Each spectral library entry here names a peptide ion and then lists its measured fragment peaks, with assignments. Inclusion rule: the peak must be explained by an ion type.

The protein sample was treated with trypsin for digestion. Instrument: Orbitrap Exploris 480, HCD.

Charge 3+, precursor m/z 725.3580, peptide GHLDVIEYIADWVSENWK
1134.533, 182 (y9)
1063.490, 150 (y8)
948.456, 141 (y7)
927.457, 445 (b8)
764.392, 560 (b7)
762.385, 313 (y6)
663.311, 489 (y5)
635.354, 197 (b6)
576.280, 84 (y4)
522.264, 244 (b5)
447.236, 171 (y3)
423.195, 93 (b4)
333.192, 97 (y2)
243.135, 90 (internal IE)
195.089, 145 (b2)
159.092, 793 (imm W)
147.114, 148 (y1)
136.076, 999 (imm Y)
129.102, 257 (y1-H2O)
Confidence: 99%

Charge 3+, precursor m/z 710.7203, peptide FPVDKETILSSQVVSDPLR
1087.573, 254 (y10)
1043.578, 159 (b9)
1000.541, 181 (y9)
930.492, 201 (b8)
913.506, 204 (y8)
785.453, 595 (y7)
686.383, 999 (y6)
587.315, 590 (b5)
385.257, 940 (y3)
217.134, 153 (a2)
175.119, 388 (y1)
120.081, 433 (imm F)
Confidence: 99%

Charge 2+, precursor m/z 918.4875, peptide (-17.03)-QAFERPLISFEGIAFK
1689.881, 178 (b15)
1661.879, 168 (a15)
1542.794, 533 (b14)
1514.804, 365 (a14)
1471.761, 369 (b13)
1443.768, 476 (a13)
1358.675, 999 (b12)
1301.651, 301 (b11)
1273.659, 129 (a11)
1221.675, 138 (y11)
1172.604, 198 (b10)
1025.539, 223 (b9)
938.509, 456 (b8)
825.427, 120 (b7)
615.287, 175 (b5)
535.326, 135 (y5)
365.219, 465 (y3)
294.181, 664 (y2)
276.169, 130 (y2-H2O)
235.108, 108 (internal SF)
207.114, 104 (internal SF-CO)
147.113, 565 (y1)
130.086, 308 (y1-NH3)
129.102, 493 (y1-H2O)
120.081, 942 (imm F)
Confidence: 99%